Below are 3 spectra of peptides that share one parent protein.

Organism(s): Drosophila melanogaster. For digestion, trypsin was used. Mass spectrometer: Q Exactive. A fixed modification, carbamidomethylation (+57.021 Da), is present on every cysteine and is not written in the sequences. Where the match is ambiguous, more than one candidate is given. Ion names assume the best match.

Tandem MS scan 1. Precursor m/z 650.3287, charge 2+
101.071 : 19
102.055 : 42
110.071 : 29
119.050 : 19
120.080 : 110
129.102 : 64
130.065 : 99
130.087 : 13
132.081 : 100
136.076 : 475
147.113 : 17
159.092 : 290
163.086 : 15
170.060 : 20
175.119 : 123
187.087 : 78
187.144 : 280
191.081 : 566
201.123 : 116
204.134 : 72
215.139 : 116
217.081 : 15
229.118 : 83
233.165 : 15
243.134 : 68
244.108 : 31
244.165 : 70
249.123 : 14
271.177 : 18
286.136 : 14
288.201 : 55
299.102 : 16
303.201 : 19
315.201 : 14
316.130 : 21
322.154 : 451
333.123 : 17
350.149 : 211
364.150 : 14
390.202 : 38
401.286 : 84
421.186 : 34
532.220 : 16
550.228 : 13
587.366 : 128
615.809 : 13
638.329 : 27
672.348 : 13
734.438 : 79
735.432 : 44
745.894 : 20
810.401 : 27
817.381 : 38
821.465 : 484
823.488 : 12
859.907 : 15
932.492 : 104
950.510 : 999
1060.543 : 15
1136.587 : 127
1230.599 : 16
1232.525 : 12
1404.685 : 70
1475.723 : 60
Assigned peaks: 175.12 y1+ | 288.20 y2+ | 401.29 y3+ | 587.37 y4+ | 734.44 y5+ | 821.47 y6+ | 950.51 y7+ | 1136.59 y8+ | 350.15 b2+ | 271.18 y2-NH3+ | 932.49 y7-H2O+ | 322.15 a2+ | 217.08 internal ES | 316.13 internal WE | 364.15 internal ESF | 421.19 internal SFW | 550.23 internal WESF | 102.06 immonium E | 120.08 immonium F | 136.08 immonium Y | 159.09 immonium W
Leading candidate: YWESFWIIR 99%

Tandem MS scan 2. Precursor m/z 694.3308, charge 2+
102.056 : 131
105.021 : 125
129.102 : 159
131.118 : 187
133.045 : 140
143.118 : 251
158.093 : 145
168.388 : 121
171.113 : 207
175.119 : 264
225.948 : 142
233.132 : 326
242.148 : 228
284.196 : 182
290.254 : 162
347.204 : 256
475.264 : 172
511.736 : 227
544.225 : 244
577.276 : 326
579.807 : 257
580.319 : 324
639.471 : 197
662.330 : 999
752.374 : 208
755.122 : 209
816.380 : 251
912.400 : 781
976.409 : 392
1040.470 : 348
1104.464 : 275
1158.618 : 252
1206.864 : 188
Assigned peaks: 175.12 y1+ | 347.20 y3+ | 475.26 y4+ | 816.38 y7+ | 976.41 y8+ | 1104.46 y9+ | 171.11 b2+ | 284.20 b3+ | 158.09 y1-NH3+ | 1040.47 y9-CH4SO+ | 544.23 y9-NH3++ | 143.12 a2+ | 662.33 precursor-CH4SO++
Leading candidate: GLLQCGM[Oxidation]HQTAR 99%

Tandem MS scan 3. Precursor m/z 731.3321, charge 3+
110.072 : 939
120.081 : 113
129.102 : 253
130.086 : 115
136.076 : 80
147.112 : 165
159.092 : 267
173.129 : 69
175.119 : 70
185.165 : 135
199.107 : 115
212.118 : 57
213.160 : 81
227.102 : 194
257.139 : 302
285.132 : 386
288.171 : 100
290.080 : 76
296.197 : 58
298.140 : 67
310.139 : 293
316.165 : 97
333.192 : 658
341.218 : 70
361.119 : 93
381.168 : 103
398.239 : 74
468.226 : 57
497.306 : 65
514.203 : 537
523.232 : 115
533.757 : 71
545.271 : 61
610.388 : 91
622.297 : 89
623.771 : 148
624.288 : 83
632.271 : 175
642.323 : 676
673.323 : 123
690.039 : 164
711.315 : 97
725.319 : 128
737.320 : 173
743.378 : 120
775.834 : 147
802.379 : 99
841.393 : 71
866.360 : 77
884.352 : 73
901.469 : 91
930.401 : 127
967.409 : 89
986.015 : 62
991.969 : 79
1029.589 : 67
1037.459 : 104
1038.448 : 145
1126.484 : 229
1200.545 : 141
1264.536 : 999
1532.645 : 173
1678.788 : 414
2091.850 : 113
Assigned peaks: 147.11 y1+ | 333.19 y2+ | 545.27 y4+ | 642.32 y5+ | 743.38 y6+ | 533.76 y8++ | 1678.79 y14+ | 285.13 b2+ | 514.20 b4+ | 884.35 b8+ | 1126.48 b10+ | 632.27 b11++ | 775.83 b13++ | 930.40 b16++ | 129.10 y1-H2O+ | 130.09 y1-NH3+ | 316.17 y2-NH3+ | 381.17 b3-H2O+ | 1532.65 b13-H2O+ | 257.14 a2+ | 199.11 internal TP | 310.14 internal PPD | 110.07 immonium H | 120.08 immonium F | 159.09 immonium W
Leading candidate: HFNDPGSELEHWTPPDWK 99%

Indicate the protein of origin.
Trehalase (Trehl, A1ZAE9).

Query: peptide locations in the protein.
HFNDPGSELEHWTPPDWK (80-97), YWESFWIIR (161-169), GLLQCGMHQTAR (170-181).

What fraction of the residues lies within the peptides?
39 of its 1042 residues (4%).